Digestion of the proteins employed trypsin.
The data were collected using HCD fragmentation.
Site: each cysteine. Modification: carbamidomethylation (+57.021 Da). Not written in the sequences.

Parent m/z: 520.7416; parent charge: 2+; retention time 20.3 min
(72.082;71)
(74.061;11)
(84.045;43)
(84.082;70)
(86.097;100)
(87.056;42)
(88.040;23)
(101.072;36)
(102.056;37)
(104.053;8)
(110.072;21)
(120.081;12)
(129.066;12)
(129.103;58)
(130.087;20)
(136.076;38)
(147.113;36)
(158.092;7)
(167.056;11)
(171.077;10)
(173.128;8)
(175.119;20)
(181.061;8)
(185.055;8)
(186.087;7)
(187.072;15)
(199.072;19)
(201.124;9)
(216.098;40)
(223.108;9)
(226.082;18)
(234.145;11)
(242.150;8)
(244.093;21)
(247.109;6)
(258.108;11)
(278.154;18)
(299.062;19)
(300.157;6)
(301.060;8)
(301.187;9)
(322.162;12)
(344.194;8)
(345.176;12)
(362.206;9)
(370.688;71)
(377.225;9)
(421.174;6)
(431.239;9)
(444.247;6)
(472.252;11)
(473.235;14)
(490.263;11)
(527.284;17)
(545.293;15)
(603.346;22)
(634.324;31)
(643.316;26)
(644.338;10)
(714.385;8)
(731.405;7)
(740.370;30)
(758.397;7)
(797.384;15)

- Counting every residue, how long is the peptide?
  Length: 9 residues.

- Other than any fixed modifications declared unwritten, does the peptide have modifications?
  Nope.

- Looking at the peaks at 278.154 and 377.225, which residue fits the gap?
  The gap equals 99.071 and corresponds to valine (V), which has a residue mass of 99.068.

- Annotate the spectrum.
  72.082 (Imm-V), 84.045 (Imm-E-H2O), 84.082 (Imm-K-NH3), 87.056 (a1), 102.056 (Imm-E), 104.053 (Imm-M), 129.103 (y1-H2O), 130.087 (y1-NH3), 136.076 (Imm-Y), 147.113 (y1), 216.098 (a2), 226.082 (b2-H2O), 244.093 (b2), 258.108 (int(GAE)), 278.154 (y2), 300.157 (int(AEV)), 377.225 (y3), 421.174 (int(EYGA)), 634.324 (y6), 797.384 (y7)

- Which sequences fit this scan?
  NEYGAEVMK
Confidence: 99%
Probable co-eluting peptide: KSEVTVNAQLQQSK, charge 3, m/z 520.62; its peaks: 234.145 (y2), 345.176 (b3), 362.206 (y3), 444.247 (b4), 490.263 (y4), 545.293 (b5), 603.346 (y5), 731.405 (y6)